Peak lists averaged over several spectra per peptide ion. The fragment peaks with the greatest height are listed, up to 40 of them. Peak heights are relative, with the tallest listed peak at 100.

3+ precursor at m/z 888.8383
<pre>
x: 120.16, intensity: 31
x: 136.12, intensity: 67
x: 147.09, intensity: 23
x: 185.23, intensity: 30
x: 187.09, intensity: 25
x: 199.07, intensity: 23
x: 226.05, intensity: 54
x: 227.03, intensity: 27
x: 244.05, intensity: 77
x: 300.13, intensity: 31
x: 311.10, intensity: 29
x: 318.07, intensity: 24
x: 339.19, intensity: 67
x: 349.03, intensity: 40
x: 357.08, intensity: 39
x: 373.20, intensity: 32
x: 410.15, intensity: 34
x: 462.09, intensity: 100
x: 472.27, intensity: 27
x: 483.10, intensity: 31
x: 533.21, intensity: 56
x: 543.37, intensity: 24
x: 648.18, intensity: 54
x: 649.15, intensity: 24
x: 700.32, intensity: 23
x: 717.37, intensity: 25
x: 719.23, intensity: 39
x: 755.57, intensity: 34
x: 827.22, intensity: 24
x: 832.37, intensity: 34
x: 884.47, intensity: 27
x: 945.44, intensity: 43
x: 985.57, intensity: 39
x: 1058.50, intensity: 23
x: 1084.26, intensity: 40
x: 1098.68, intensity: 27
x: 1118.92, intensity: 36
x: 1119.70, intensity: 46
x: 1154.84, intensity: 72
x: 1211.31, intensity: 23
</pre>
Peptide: ENLAANGITLHSLMTLTEVLAVLLK
Confidence: fairly high, 90%
Mods: none
Elemental formula: C119H206N30O36S
Share of listed intensity explained: 39%
Bonds covered: 10 of 24
Fragment matches:
<pre>
x: 120.16, intensity: 31, annotation: ?
x: 136.12, intensity: 67, annotation: ?
x: 147.09, intensity: 23, annotation: y1
x: 185.23, intensity: 30, annotation: ?
x: 187.09, intensity: 25, annotation: y3++
x: 199.07, intensity: 23, annotation: ?
x: 226.05, intensity: 54, annotation: b2-H2O
x: 227.03, intensity: 27, annotation: ?
x: 244.05, intensity: 77, annotation: b2
x: 300.13, intensity: 31, annotation: ?
x: 311.10, intensity: 29, annotation: ?
x: 318.07, intensity: 24, annotation: ?
x: 339.19, intensity: 67, annotation: ?
x: 349.03, intensity: 40, annotation: ?
x: 357.08, intensity: 39, annotation: b3
x: 373.20, intensity: 32, annotation: y3
x: 410.15, intensity: 34, annotation: b4-H2O
x: 462.09, intensity: 100, annotation: ?
x: 472.27, intensity: 27, annotation: y4
x: 483.10, intensity: 31, annotation: ?
x: 533.21, intensity: 56, annotation: ?
x: 543.37, intensity: 24, annotation: y5
x: 648.18, intensity: 54, annotation: ?
x: 649.15, intensity: 24, annotation: ?
x: 700.32, intensity: 23, annotation: ?
x: 717.37, intensity: 25, annotation: ?
x: 719.23, intensity: 39, annotation: ?
x: 755.57, intensity: 34, annotation: y7
x: 827.22, intensity: 24, annotation: ?
x: 832.37, intensity: 34, annotation: ?
x: 884.47, intensity: 27, annotation: y8 or b9
x: 945.44, intensity: 43, annotation: ?
x: 985.57, intensity: 39, annotation: y9
x: 1058.50, intensity: 23, annotation: ?
x: 1084.26, intensity: 40, annotation: ?
x: 1098.68, intensity: 27, annotation: y10
x: 1118.92, intensity: 36, annotation: y21++
x: 1119.70, intensity: 46, annotation: ?
x: 1154.84, intensity: 72, annotation: y22++
x: 1211.31, intensity: 23, annotation: y23++
</pre>

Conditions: Origin (species): Zea mays. Peptide fragmentation: HCD. MS2 resolution: low (0.5 m/z tolerance).